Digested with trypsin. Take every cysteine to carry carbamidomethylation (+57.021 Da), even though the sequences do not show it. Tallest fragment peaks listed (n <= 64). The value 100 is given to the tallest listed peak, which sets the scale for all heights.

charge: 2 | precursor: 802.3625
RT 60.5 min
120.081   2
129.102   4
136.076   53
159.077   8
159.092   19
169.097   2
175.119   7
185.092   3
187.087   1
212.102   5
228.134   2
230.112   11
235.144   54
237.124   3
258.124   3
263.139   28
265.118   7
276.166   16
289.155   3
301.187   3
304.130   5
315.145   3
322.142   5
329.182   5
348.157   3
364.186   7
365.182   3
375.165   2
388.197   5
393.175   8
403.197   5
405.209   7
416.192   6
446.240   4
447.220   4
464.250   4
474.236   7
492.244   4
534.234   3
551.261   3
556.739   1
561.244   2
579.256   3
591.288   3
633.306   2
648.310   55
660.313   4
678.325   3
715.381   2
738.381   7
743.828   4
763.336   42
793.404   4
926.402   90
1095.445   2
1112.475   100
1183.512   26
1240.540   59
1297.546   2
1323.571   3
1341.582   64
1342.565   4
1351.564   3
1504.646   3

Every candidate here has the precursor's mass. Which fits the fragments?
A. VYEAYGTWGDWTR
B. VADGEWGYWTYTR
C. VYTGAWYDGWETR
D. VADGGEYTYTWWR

Chosen: C (VYTGAWYDGWETR). b and y ions matched in the spectrum: 5 for A, 3 for B, 17 for C and 2 for D.

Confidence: 99%
Labelled peaks:
- 136.076: imm(Y)
- 159.077: TG internal
- 159.092: imm(W)
- 175.119: y1
- 212.102: TGA-H2O internal
- 230.112: TGA internal
- 235.144: a2
- 237.124: YT-CO internal
- 258.124: AW internal
- 263.139: b2
- 265.118: YT internal
- 276.166: y2
- 304.130: YTG-H2O internal
- 315.145: GAW internal
- 322.142: YTG internal
- 364.186: b3
- 393.175: YTGA internal
- 403.197: b4-H2O
- 405.209: y3
- 416.192: TGAW internal
- 464.250: a5
- 474.236: b5-H2O
- 492.244: b5
- 556.739: y8²⁺
- 591.288: y4
- 648.310: y5
- 660.313: b6-H2O
- 678.325: b6
- 743.828: y12-H2O²⁺
- 763.336: y6
- 926.402: y7
- 1095.445: y8-NH3
- 1112.475: y8
- 1183.512: y9
- 1240.540: y10
- 1323.571: y11-H2O
- 1341.582: y11
- 1504.646: y12